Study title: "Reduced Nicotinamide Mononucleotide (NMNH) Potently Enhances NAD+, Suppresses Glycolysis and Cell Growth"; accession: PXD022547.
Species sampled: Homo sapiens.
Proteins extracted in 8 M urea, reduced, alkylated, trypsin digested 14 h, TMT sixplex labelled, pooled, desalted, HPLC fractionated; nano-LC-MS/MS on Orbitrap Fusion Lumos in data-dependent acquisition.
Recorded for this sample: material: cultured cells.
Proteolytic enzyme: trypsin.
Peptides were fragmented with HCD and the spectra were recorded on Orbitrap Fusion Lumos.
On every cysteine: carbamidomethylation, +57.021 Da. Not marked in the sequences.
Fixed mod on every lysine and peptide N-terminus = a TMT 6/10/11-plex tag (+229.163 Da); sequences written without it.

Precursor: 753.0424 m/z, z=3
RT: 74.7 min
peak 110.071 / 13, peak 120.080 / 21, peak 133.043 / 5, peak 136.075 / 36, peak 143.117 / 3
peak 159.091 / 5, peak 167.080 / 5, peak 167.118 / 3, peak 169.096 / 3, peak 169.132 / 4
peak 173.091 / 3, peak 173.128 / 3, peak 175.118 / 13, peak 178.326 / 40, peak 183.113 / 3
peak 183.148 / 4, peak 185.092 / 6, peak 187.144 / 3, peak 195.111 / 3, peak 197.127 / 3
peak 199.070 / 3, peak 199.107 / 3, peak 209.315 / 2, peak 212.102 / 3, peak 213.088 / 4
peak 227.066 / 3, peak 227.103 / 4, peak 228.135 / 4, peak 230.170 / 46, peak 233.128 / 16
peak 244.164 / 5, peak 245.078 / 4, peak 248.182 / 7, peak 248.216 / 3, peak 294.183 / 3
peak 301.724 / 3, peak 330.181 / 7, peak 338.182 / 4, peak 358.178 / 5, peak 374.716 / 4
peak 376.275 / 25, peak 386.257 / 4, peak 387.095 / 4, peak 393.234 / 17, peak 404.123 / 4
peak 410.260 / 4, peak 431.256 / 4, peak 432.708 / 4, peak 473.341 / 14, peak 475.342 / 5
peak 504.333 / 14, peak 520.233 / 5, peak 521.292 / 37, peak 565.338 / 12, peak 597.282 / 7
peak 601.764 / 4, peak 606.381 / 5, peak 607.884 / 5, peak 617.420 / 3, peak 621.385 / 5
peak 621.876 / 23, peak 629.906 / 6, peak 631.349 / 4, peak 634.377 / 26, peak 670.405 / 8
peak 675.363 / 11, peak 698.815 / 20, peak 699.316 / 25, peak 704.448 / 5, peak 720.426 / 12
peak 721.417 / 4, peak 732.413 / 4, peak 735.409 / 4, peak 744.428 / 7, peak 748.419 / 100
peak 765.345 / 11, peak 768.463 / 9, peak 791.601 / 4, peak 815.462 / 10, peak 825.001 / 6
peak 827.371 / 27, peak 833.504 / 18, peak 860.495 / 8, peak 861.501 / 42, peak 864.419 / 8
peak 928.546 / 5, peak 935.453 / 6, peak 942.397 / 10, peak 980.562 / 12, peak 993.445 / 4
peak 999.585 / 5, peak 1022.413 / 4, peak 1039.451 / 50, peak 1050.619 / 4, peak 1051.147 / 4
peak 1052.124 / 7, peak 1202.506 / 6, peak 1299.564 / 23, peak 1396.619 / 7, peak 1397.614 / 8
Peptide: YQLNLPPYPDTECVYR 0.99
Modifications: only the fixed ones
Molecular formula: C100[13C]4H154N23[15N]O30S
Calculated monoisotopic mass: 2256.1088 Da
Precursor error: -1.5 ppm
Intensity explained: 55%
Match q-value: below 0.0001
Peaks accounted for:
mz,ion
133.043,immonium C(cam)
136.075,immonium Y
167.118,internal-PP-CO
175.118,y(1)
185.092,internal-PD-CO
195.111,internal-PP
213.088,internal-PD
228.135,internal-LN
230.170,tag ion
338.182,y(2)
358.178,internal-PPY
393.234,b(1)
520.233,y(8)^2
521.292,b(2)
597.282,y(4)
601.764,y(9)^2
606.381,a(3)
634.377,b(3)
698.815,y(11)^2
699.316,y(11)^2 isotope
720.426,a(4)
748.419,b(4)
827.371,y(6)
833.504,a(5)
861.501,b(5)
942.397,y(7)
1022.413,y(8)-NH3
1039.451,y(8)
1202.506,y(9)
1299.564,y(10)
1396.619,y(11)
1397.614,y(11) isotope